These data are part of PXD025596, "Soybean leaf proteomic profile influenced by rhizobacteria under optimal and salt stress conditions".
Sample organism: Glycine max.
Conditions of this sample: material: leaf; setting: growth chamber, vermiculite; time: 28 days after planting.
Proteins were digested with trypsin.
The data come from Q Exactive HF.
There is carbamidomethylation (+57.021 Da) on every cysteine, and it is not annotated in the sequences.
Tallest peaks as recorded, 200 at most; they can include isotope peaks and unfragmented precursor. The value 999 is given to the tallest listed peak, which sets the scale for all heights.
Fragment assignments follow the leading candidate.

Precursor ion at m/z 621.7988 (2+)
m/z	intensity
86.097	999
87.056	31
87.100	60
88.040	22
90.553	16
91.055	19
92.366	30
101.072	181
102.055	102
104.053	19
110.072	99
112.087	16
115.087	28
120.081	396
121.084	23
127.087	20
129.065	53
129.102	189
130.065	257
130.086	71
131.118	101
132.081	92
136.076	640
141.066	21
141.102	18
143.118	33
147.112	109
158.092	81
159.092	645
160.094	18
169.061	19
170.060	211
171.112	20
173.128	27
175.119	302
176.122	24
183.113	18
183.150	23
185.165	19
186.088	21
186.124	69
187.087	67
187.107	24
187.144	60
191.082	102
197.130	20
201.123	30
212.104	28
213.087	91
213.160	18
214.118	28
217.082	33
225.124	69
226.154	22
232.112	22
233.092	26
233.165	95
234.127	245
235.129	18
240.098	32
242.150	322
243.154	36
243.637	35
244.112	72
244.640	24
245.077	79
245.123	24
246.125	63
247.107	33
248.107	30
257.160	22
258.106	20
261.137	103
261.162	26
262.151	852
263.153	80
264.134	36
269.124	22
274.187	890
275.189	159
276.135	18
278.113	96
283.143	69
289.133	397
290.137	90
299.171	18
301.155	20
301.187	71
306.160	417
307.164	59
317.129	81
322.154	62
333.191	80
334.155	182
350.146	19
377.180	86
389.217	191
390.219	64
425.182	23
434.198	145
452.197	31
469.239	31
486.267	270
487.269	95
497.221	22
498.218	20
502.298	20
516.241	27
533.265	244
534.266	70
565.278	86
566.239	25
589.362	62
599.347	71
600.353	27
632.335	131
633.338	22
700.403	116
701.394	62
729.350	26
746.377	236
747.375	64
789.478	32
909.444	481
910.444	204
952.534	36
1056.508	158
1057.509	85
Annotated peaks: 175.119 y1 +R; 262.151 y2 +S; 377.180 y3 +D; 434.198 y4 +G; 533.265 y5 +V; 632.335 y6 +V; 746.377 y7 +N; 909.444 y8 +Y; 1056.508 y9 +F; 334.155 b2 +WF; 497.221 b3 +Y; 158.092 y1-NH3; 245.123 y2-NH3; 516.241 y5-NH3; 729.350 y7-NH3; 306.160 a2; 186.124 internal NV-CO; 214.118 internal NV; 278.113 internal YN; 425.182 internal FYN; 87.056 imm(N); 88.040 imm(D); 112.087 imm(R-NH3); 120.081 imm(F); 136.076 imm(Y); 159.092 imm(W); 121.084 imm(F) 13C; 160.094 imm(W) 13C; 176.122 y1 13C; 263.153 y2 13C; 307.164 a2 13C; 534.266 y5 13C; 633.338 y6 13C; 747.375 y7 13C; 910.444 y8 13C; 1057.509 y9 13C
Best candidate: WFYNVVGDSR 99%
PTMs: none
Formula: C58H79N15O16
Calculated monoisotopic mass: 1241.5829 Da
Share of listed intensity explained: 43%
Order not fixed by the main ion series: none
Probably co-isolated: IQFIQGTDEQTIPDVR, charge 3, m/z 620.65; its peaks: 242.150 b2; 274.187 y2; 389.217 b3; 486.267 y4; 502.298 b4; 599.347 y5